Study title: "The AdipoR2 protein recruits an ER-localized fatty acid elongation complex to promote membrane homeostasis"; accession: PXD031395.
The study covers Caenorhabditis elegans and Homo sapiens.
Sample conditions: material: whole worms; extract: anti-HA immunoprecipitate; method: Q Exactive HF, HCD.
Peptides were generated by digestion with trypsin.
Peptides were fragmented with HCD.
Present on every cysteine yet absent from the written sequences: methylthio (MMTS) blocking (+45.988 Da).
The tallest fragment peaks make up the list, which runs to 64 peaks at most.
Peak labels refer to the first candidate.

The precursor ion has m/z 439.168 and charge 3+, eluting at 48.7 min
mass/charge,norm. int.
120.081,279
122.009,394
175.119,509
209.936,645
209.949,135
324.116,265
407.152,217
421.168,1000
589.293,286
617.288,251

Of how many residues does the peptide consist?
A total of 10 residues.

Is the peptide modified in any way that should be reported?
None.

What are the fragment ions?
{"122.009": "a1", "175.119": "y1", "324.116": "y2", "407.152": "b3", "421.168": "y3", "589.293": "a5", "617.288": "b5"}

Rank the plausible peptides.
CTRPICEPCR, 0.99

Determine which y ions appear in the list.
y1, y2 and y3.

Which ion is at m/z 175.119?
Peak at m/z 175.119, assigned y1: the last residue (R), charge 1+.